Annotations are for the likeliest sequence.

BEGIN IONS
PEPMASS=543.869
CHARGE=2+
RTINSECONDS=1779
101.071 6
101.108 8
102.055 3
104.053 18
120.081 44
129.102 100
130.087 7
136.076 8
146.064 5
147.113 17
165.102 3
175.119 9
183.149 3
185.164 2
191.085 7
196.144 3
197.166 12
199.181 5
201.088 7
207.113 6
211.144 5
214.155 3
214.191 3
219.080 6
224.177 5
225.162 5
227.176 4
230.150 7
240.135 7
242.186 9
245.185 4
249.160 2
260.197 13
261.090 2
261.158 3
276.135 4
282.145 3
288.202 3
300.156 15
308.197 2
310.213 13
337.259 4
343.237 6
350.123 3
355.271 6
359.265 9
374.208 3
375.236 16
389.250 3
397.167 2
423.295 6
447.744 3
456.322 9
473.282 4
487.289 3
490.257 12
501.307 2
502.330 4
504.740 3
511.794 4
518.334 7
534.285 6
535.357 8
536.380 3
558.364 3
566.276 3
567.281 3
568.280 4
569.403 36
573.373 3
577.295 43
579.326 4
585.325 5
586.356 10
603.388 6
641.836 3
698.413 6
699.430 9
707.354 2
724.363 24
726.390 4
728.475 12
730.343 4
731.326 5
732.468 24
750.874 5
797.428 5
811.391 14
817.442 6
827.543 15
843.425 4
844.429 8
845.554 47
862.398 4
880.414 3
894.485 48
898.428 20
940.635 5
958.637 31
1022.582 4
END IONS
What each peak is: a1 101.11, y1-H2O 129.10, y1-NH3 130.09, imm Y 136.08, y1 147.11, a2 214.19, b2-H2O 224.18, b2-NH3 225.16, b2 242.19, y2 260.20, b5++ 308.20, int PIV 310.21, b3-H2O 337.26, b3 355.27, y3 359.27, int LYP 374.21, int PIVL 423.30, int LLYP 487.29, b4-NH3 501.31, b4 518.33, parent-NH3++ 535.36, y5 569.40, b6 728.48, y6 732.47, b7 827.54, y7 845.55, y8 958.64
Ranked matches:
- KLLYPIVLK (confidence 99%)
Modifications: none | Molecular formula: C55H95N11O11 | Monoisotopic mass: 1085.7213 Da | Explained intensity: 43% | Backbone bonds with an ion: 8 of 8 | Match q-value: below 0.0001 | Organism: Cellulophaga lytica | Residues the ladder does not order: none
Another precursor seems to contribute: TKIIFQSSFSDSLR (3+, m/z 543.63): y1 175.12, b2 230.15, y2 288.20, b3 343.24, y3 375.24, b4 456.32, y5 577.30, b5 603.39, y6 724.36, y7 811.39, y8 898.43

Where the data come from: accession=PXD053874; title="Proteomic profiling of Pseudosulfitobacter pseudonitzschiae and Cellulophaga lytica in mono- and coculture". The study covers Cellulophaga lytica and Pseudosulfitobacter pseudonitzschiae. Sample details: material: cells from agar colonies; medium: RMAR agar (1.2% agar). Protein cleavage by trypsin. Peptides were fragmented with HCD and the spectra were recorded on Orbitrap Exploris 480.